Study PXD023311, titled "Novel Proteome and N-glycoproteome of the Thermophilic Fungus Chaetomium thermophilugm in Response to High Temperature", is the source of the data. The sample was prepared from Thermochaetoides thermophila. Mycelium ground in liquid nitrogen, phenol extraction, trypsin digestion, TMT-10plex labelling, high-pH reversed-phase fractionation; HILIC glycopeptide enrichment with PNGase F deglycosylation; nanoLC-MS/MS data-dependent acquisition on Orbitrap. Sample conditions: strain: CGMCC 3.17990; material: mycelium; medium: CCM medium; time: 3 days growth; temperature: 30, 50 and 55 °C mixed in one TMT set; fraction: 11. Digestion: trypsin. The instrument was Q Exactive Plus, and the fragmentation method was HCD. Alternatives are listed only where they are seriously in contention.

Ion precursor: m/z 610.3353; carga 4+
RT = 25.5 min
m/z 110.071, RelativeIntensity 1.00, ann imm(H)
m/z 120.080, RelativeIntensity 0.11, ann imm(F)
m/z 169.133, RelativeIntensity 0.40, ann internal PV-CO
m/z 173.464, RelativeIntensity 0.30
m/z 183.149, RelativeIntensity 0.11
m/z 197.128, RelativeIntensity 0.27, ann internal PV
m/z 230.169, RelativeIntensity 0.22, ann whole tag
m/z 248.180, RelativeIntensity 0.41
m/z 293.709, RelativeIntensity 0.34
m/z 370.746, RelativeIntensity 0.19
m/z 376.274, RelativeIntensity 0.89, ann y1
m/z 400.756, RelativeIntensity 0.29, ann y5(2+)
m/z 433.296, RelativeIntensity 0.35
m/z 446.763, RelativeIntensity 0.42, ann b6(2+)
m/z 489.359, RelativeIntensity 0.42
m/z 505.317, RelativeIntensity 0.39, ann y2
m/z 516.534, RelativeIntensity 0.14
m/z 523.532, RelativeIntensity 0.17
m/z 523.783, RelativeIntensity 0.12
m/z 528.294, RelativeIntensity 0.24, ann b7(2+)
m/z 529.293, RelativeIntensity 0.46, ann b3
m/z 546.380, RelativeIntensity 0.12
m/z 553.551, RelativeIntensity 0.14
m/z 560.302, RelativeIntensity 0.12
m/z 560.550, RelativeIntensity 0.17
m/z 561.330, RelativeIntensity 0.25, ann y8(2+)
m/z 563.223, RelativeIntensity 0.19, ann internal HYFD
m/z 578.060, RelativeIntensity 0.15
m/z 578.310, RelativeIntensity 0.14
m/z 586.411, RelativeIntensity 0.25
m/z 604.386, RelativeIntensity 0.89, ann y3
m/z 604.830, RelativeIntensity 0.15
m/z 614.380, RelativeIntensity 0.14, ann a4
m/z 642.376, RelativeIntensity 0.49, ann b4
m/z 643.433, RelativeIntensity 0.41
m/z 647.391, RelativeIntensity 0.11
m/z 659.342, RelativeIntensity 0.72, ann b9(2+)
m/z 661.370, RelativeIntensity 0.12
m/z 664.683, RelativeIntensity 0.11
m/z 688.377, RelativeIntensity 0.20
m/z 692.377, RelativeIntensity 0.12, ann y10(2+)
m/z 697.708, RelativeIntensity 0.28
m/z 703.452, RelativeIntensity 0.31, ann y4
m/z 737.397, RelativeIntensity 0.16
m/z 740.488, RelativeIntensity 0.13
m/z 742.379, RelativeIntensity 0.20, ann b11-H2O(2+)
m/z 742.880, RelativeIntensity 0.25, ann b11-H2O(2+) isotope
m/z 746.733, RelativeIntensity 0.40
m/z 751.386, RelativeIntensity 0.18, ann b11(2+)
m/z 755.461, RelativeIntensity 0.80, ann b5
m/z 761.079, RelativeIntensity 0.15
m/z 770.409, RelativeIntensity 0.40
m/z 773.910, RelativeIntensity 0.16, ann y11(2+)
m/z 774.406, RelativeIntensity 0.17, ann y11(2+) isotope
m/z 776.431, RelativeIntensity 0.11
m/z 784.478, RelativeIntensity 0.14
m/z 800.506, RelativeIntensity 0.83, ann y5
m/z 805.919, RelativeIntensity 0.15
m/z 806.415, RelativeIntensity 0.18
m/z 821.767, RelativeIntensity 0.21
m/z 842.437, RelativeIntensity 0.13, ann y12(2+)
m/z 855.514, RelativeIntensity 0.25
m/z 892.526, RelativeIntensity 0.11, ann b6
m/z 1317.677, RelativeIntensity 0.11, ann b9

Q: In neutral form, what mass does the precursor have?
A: The m/z less the proton mass (1.00728), all multiplied by 4, is 2437.312 Da.

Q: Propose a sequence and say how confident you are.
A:
#1 (tmt)-ANNLLHYFDPSHPVVEK(tmt) - 0.99

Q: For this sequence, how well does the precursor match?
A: Expected m/z 610.3363; deviation -1.6 ppm.

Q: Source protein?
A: Nuclear segregation protein (Bfr1)-like protein (CTHT_0030150, G0S3P7, Chaetomium thermophilum), residues 310 to 326.